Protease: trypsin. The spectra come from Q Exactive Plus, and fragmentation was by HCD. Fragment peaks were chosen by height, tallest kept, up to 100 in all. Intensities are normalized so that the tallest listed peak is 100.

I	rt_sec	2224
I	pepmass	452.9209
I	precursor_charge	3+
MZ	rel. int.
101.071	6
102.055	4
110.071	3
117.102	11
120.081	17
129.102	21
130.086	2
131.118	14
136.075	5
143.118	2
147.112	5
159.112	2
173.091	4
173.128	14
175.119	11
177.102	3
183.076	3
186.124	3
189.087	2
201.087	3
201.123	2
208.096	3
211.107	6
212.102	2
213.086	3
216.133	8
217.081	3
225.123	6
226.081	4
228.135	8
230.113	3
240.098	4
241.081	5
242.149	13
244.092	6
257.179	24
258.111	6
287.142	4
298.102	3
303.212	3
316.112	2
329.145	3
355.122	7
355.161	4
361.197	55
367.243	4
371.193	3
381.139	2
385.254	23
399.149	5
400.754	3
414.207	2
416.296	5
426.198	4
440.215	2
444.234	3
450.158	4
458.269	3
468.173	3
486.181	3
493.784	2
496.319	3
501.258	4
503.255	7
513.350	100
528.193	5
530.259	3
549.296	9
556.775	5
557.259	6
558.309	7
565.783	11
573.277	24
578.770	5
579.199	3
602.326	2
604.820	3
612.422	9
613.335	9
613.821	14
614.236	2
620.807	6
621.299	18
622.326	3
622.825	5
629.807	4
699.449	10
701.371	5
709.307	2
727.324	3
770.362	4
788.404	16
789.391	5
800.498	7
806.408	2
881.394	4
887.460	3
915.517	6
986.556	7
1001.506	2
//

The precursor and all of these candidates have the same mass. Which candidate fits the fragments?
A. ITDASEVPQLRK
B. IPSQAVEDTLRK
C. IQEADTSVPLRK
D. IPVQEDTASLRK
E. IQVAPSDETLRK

Choice C (IQEADTSVPLRK). b and y ions matched to peaks: 4 for A, 4 for B, 18 for C, 4 for D and 6 for E.

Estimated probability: 99%
Assignments:
* 101.071 = Imm-Q
* 102.055 = Imm-E
* 129.102 = y(1)-18
* 130.086 = y(1)-17
* 147.112 = y(1)
* 225.123 = b(2)-17
* 242.149 = b(2)
* 257.179 = y(4)^2
* 298.102 = internal EAD-18
* 303.212 = y(2)
* 316.112 = internal EAD
* 329.145 = internal QEA
* 367.243 = internal PLR
* 371.193 = b(3)
* 400.754 = y(7)^2
* 416.296 = y(3)
* 458.269 = y(8)^2
* 493.784 = y(9)^2
* 496.319 = y(4)-17
* 513.350 = y(4)
* 549.296 = y(10)-18^2
* 557.259 = b(5)
* 558.309 = y(10)^2
* 612.422 = y(5)
* 613.335 = y(11)-18^2
* 613.821 = y(11)-17^2
* 622.326 = y(11)^2
* 699.449 = y(6)
* 727.324 = b(7)-18
* 800.498 = y(7)
* 915.517 = y(8)
* 986.556 = y(9)